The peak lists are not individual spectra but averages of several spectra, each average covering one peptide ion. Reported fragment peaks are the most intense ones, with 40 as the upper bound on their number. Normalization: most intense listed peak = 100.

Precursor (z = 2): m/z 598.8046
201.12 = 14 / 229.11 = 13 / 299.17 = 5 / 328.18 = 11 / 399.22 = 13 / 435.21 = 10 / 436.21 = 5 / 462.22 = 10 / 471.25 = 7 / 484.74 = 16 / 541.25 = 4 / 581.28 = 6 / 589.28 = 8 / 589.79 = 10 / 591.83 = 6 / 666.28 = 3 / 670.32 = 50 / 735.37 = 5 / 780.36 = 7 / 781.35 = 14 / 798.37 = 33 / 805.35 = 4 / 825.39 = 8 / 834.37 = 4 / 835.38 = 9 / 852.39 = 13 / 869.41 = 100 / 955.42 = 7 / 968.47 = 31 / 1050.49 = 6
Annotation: 462.22 y5, 670.32 y7, 798.37 y8, 869.41 y9, 435.21 y9 2+, 968.47 y10, 484.74 y10 2+, 229.11 b2, 328.18 b3, 399.22 b4, 735.37 b7, 1050.49 b11, 780.36 y8-H2O, 781.35 y8-NH3, 852.39 y9-NH3, 581.28 b6-NH3, 201.12 a2, 589.79 prec-H2O 2+, 299.17 int. VAQ
Putative IDs:
1. DLVAQAHNGSGK	high
Modified residues: none
Chemical formula: C49H81N17O18
Calculated monoisotopic mass: 1195.5945 Da
Explained intensity: 85%
Residues the ladder does not order: D1-L2, A6-H7, N8-G11

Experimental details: Sample origin: Zea mays. Peptides were fragmented with CID.